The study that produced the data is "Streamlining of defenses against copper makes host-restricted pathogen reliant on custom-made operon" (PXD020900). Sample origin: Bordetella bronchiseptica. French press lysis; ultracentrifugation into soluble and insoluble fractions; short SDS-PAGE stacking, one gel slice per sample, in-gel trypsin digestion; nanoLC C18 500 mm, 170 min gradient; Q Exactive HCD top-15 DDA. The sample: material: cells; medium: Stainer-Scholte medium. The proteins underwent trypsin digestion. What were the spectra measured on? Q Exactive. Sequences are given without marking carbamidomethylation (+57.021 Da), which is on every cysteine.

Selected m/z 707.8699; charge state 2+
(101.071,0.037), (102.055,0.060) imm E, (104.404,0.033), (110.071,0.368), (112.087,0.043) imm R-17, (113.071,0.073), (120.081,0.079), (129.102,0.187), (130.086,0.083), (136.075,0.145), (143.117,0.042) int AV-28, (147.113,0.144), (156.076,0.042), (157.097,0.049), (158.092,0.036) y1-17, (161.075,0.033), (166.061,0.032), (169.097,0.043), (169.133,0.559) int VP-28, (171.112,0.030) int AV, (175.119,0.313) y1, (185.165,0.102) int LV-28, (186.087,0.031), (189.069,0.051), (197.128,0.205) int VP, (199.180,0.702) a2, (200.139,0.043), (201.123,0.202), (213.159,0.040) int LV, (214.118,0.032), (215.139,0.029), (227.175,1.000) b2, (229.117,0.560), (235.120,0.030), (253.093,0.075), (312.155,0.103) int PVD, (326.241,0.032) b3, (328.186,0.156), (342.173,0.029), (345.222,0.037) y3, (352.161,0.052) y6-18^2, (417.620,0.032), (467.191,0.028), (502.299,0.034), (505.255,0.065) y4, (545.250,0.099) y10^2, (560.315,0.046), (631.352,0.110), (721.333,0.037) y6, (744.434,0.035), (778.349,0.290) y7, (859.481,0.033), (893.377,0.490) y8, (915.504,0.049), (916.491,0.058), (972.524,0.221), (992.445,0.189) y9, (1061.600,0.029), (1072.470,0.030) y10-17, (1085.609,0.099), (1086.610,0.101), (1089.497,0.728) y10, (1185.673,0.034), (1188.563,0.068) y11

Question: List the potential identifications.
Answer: ILVPVDGSECAVR
Confidence in the match: very high
Likely co-fragmented peptide: VEVIGGNIATAAAAR/2 at m/z 706.90, with b2 229.117, b3 328.186, y6 560.315, y7 631.352, y8 744.434, y10 915.504, y11 972.524, y12 1085.609